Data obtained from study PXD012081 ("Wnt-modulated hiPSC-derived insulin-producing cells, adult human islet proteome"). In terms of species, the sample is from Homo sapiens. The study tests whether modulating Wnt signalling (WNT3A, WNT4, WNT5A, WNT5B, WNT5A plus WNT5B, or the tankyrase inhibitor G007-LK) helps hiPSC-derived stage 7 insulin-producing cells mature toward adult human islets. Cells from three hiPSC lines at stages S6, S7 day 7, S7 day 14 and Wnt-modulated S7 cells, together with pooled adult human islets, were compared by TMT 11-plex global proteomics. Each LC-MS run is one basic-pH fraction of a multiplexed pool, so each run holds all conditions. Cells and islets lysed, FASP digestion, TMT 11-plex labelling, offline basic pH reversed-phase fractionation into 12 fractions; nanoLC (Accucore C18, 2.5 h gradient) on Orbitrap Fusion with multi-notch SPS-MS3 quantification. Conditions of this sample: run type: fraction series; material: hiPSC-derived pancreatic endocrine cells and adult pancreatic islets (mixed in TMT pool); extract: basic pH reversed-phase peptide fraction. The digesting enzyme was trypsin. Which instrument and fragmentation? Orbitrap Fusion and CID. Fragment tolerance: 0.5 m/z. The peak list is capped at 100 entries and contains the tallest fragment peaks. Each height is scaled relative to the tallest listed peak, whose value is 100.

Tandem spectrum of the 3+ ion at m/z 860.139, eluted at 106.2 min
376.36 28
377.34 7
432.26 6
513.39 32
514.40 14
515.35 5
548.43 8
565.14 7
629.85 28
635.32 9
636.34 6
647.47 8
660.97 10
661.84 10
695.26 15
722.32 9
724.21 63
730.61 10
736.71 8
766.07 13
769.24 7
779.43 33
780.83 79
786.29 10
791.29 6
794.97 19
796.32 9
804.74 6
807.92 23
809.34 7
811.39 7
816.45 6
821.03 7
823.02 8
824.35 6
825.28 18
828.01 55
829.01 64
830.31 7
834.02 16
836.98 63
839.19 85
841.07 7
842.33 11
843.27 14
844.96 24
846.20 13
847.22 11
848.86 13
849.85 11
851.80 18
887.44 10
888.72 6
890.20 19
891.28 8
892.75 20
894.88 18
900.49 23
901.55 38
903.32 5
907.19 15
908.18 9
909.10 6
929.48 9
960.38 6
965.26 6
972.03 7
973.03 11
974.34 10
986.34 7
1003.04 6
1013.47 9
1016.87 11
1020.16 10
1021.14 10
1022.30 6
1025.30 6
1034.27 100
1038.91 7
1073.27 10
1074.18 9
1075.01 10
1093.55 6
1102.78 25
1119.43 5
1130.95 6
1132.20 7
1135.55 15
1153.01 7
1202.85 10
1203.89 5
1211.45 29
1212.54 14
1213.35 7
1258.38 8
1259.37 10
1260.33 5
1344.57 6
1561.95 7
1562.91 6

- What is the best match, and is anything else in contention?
  (tmt)-SDK(tmt)LPEEMGLLQGSSGDK(tmt)
Confidence in the match: 0.99
Alternative assignments: none close

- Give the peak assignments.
  376.36 = y1; 548.43 = y3; 635.32 = y4; 722.32 = y5; 779.43 = y6; 839.19 = y14^2; 432.26 = b2; 900.49 = b12^2; 929.48 = b13^2; 973.03 = b14^2; 377.34 = y1+i

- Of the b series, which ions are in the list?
  b2, b12, b13 and b14.

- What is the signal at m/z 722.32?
  m/z 722.32 corresponds to y5, i.e. the last 5 residues (SSGDK), charge 1+.